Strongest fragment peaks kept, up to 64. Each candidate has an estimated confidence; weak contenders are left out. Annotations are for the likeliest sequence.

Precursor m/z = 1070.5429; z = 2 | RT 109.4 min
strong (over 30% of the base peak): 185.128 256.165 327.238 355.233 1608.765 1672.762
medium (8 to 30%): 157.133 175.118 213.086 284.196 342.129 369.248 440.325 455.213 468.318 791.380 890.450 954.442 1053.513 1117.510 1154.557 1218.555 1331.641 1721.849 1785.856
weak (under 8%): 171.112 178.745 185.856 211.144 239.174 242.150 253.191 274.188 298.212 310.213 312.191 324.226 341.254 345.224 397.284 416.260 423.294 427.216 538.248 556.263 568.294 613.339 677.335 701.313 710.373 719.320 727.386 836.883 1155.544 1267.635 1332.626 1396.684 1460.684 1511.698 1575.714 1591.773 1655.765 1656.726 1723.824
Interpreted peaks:
  175.118 y1
  274.188 y2
  345.224 y3
  416.260 y4
  677.335 y6
  791.380 y7
  954.442 y8
  1117.510 y9
  1218.555 y10
  1331.641 y11
  1460.684 y12
  1575.714 y13
  1672.762 y14
  836.883 y14^2
  1785.856 y15
  185.128 b2
  256.165 b3
  355.233 b4
  468.318 b5
  613.339 y6-CH4SO
  727.386 y7-CH4SO
  890.450 y8-CH4SO
  1053.513 y9-CH4SO
  1154.557 y10-CH4SO
  1267.635 y11-CH4SO
  1396.684 y12-CH4SO
  1608.765 y14-CH4SO
  1721.849 y15-CH4SO
  157.133 a2
  327.238 a4
  440.325 a5
  171.112 int. AV
  211.144 int. LP
  213.086 int. PD
  242.150 int. AAV
  284.196 int. IAV
  310.213 int. VLP
  342.129 int. PDE
  455.213 int. LPDE
  556.263 int. PDEIT
  719.320 int. PDEITY
Suggested sequence: AIAVLPDEITYYNNM(+15.99)AAVR
Match probability: 99%
Alternatives: nothing close
Theoretical neutral mass: 2139.0670 Da
Precursor mass error: +2.0 ppm
Bond coverage: 16 of 18
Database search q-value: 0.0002
From protein: STI1 domain-containing protein (PANT1444_LOCUS3404, A0A7S0E4X2)
Location: 261-279
Precursor neutral mass: 2139.071 Da

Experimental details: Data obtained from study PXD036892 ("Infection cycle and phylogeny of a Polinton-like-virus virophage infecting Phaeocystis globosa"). The study isolates and characterises a virophage (PgVV-14T) that co-infects the alga Phaeocystis globosa together with the giant virus PgV-14T. Proteomics was done on purified viral particles, a virophage-only lysate, and infected versus control cells at early, middle and late infection (4, 6 and 8 h). Sample conditions: method: Q Exactive HF. Digestion protease: trypsin. The experiment used HCD for fragmentation.